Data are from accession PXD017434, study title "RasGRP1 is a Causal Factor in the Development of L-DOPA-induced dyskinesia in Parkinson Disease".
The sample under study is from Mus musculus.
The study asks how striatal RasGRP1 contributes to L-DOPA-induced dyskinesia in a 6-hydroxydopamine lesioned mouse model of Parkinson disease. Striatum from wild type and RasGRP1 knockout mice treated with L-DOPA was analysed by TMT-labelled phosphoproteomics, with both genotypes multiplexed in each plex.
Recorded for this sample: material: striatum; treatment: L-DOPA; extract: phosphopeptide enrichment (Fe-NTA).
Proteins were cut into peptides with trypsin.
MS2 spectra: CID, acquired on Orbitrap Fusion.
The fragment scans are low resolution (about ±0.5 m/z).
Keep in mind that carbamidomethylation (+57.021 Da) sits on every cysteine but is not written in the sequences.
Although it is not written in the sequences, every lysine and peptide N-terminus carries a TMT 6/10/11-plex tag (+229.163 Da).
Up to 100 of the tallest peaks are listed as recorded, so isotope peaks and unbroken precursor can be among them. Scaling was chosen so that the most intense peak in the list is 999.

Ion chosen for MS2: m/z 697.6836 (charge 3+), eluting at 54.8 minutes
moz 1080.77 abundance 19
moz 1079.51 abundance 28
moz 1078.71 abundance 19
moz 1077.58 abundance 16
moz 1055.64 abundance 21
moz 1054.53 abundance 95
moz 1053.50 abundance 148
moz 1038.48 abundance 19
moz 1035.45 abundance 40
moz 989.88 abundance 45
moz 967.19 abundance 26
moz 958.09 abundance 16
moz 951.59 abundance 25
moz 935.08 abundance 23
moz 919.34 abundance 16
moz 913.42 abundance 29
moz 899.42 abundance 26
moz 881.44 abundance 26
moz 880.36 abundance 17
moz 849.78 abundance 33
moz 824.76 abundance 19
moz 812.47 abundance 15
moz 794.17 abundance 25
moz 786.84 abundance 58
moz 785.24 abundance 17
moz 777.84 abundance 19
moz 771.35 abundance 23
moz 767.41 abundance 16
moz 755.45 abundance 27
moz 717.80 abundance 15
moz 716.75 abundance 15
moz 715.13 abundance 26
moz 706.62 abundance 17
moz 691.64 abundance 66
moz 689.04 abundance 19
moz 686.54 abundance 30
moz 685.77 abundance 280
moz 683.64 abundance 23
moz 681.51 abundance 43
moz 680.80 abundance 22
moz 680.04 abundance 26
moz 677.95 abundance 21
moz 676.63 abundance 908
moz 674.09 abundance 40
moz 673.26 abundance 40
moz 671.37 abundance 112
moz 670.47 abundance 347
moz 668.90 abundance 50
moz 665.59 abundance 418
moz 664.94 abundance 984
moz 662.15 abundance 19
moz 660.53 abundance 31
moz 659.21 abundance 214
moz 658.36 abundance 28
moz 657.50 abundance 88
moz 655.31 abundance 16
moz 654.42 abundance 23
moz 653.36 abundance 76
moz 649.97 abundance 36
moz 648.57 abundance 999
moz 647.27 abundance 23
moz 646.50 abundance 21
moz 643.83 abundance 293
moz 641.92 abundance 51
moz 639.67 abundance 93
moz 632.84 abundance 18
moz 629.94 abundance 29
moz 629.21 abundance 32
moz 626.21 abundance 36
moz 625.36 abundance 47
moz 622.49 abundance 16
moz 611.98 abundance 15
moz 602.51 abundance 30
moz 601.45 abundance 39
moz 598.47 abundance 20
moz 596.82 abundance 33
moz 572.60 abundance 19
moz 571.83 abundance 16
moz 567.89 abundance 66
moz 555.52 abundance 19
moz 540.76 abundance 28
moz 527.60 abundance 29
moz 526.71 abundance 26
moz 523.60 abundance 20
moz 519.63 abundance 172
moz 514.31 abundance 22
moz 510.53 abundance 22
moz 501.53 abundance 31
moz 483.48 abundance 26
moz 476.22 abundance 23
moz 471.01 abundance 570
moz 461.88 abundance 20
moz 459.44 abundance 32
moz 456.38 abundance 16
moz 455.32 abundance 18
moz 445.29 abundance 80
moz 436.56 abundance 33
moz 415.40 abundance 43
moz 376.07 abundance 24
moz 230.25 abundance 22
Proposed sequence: TSTPVRS[+79.9663]PGGSTMM[+15.9949]K (65%); or TSTPVRS[+79.9663]PGGSTM[+15.9949]MK (20%); or TST[+79.9663]PVRSPGGSTMM[+15.9949]K (5%)
The site of the modification is ambiguous.
From protein: Paralemmin-1 (Palm, Q9Z0P4)
Taxon: Mus musculus
Neutral mass: 2090.029 Da
Annotation under the best match: p-H3PO4+++ = 664.94; b(7)-H3PO4++ = 471.01; b(12)-H3PO4++ = 670.47; b(8)-H3PO4++ or b(7)++ = 519.63; y(8)+ = 1053.50; y(8)+ iso1 = 1054.53; y(10)-H3PO4++ = 639.67; y(4)+ = 755.45; y(6)+ = 899.42